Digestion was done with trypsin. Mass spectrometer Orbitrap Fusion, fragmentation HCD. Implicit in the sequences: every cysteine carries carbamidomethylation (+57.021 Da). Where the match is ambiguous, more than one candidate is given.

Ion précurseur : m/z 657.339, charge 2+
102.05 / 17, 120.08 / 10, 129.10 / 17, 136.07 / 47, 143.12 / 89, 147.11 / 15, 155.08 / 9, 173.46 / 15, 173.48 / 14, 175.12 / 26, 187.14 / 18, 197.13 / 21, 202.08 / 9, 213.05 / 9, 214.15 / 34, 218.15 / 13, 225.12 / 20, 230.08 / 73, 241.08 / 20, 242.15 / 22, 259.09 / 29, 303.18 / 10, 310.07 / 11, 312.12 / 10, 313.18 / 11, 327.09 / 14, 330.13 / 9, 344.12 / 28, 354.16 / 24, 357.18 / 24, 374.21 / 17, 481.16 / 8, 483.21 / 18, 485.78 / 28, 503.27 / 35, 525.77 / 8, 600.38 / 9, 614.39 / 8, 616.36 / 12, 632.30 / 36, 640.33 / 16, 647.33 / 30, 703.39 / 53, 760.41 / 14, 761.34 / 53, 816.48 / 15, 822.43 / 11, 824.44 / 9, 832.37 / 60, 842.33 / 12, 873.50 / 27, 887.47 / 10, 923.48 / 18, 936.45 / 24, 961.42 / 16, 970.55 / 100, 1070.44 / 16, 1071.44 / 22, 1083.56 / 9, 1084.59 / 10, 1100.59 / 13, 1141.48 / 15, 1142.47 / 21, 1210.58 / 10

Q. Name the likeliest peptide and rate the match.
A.
- NDNPGISIGDIAK	99%

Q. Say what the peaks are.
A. y1 +K 147.11 | y2 +A 218.15 | y6 616.36 | y7 +S 703.39 | y8 +I 816.48 | y9 +G 873.50 | y10 +P 970.55 | y10^2+ 485.78 | y11 +N 1084.59 | b2 +ND 230.08 | b3 +N 344.12 | y1-H2O 129.10 | b2-NH3 213.05 | b3-NH3 327.09 | b5-NH3 481.16 | a2 202.08 | internal GDIA 357.18